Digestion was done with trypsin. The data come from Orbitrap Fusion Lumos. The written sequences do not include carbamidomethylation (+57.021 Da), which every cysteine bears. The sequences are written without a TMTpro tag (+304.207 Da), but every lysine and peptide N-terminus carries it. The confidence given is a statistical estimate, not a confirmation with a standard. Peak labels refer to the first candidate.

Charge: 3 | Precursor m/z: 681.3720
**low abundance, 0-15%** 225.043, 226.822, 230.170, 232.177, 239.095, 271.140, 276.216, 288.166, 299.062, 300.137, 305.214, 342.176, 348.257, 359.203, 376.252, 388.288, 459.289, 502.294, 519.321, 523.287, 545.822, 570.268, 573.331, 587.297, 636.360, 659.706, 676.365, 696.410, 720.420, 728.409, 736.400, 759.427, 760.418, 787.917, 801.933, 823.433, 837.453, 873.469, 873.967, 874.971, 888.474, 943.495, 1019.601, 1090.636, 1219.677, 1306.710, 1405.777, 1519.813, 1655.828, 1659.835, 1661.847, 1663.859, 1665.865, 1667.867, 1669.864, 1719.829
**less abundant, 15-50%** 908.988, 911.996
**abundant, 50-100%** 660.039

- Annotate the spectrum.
  288.166 y2 +P[Oxidation]R
359.203 y3 +A
587.297 y5 +PM
1019.601 y6 +K
1090.636 y7 +A
545.822 y7(2+)
1219.677 y8 +E
1306.710 y9 +S
1405.777 y10 +V
1519.813 y11 +N
760.418 y11(2+)
376.252 b1 +A
523.287 b2 +M[Oxidation]
736.400 b4 +NV
823.433 b5 +S
728.409 b8(2+) +EAK
271.140 y2-17
342.176 y3-17
570.268 y5-17
459.289 b2-64
573.331 b3-64
759.427 b5-64
888.474 b6-64
348.257 a1
660.039 precursor-64(3+)
300.137 internal PMA
720.420 internal SEAK
305.214 tag ion

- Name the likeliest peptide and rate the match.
  AM[Oxidation]NVSEAKPMAP[Oxidation]R
How sure: probable, 85%
Runners-up: AM[Oxidation]NVSEAKPM[Oxidation]APR (unlikely, 15%)
Positional isomers that this scan does not fully resolve.